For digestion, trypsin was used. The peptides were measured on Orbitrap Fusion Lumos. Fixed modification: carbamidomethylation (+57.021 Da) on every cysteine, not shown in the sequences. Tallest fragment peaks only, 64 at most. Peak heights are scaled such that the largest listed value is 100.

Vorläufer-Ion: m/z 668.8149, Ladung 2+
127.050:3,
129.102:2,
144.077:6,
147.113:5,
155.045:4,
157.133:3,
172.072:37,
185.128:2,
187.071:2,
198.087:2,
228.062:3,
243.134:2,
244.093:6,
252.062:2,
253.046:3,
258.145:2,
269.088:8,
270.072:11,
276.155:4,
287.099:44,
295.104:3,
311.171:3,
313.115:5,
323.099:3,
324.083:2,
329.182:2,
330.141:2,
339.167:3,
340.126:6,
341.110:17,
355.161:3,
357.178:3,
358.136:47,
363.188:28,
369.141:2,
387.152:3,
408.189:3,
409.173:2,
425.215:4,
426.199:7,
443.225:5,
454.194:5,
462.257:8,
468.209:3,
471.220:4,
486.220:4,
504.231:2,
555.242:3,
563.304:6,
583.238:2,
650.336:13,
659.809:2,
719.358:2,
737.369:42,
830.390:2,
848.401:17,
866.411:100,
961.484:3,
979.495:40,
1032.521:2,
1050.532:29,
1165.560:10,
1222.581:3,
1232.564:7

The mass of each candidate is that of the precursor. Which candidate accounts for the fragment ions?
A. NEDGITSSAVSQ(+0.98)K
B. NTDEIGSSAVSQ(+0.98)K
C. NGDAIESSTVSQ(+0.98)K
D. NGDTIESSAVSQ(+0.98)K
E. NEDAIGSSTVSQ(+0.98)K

C: NGDAIESSTVSQ(+0.98)K. The number of matched b and y ions is 6 for A, 5 for B, 16 for C, 9 for D and 9 for E.

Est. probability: 0.99
Peak labels:
* 129.10 = y1-H2O
* 144.08 = a2
* 147.11 = y1
* 155.05 = b2-NH3
* 157.13 = int. AI-CO
* 172.07 = b2
* 185.13 = int. AI
* 187.07 = int. DA
* 243.13 = int. IE
* 244.09 = int. GDA
* 258.15 = y2-H2O
* 269.09 = b3-H2O
* 270.07 = b3-NH3
* 276.16 = y2
* 287.10 = b3
* 330.14 = a4
* 340.13 = b4-H2O
* 341.11 = b4-NH3
* 357.18 = int. GDAI
* 358.14 = b4
* 363.19 = y3
* 443.23 = a5
* 454.19 = b5-NH3
* 462.26 = y4
* 471.22 = b5
* 563.30 = y5
* 583.24 = b6-NH3
* 650.34 = y6
* 659.81 = prec-H2O^2
* 719.36 = y7-H2O
* 737.37 = y7
* 848.40 = y8-H2O
* 866.41 = y8
* 961.48 = y9-H2O
* 979.50 = y9
* 1032.52 = y10-H2O
* 1050.53 = y10
* 1165.56 = y11
* 1222.58 = y12